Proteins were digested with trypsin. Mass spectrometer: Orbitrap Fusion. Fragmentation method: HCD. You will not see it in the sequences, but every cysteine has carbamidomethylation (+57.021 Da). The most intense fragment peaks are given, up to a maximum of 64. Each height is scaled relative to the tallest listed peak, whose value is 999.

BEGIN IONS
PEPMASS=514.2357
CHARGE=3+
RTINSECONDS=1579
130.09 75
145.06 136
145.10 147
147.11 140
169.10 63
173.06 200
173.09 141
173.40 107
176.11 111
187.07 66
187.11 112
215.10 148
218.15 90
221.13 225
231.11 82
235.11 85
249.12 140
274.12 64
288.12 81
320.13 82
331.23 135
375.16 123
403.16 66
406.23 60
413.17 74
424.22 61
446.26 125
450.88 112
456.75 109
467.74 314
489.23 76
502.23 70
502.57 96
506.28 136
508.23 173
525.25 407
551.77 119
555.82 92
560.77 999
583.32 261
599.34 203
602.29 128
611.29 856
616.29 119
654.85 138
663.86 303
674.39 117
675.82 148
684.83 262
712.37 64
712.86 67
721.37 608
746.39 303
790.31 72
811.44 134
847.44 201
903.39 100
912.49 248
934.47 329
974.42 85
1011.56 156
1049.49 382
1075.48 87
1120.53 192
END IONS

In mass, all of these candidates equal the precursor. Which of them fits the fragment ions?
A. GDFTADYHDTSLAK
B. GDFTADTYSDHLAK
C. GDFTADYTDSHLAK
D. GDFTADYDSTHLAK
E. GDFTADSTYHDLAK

It is E, GDFTADSTYHDLAK.

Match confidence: confident
Labelled peaks:
mz,ion
560.77,y10++
611.29,y11++
525.25,y9++
1049.49,y9
934.47,y8
467.74,y8++
746.39,y6
684.83,y12++
583.32,y5
221.13,int. FT-CO
847.44,y7
173.06,b2
1120.53,y10
508.23,p-H2O+++
675.82,y12-H2O++
145.10,int. TA-CO
173.09,int. TA
249.12,int. FT
147.11,y1
145.06,a2
331.23,y3
602.29,y11-H2O++
446.26,y4
551.77,y10-H2O++
218.15,y2
231.11,int. FT-H2O
320.13,b3
288.12,int. TAD
130.09,y1-NH3
403.16,b4-H2O
187.07,int. AD
424.22,y7++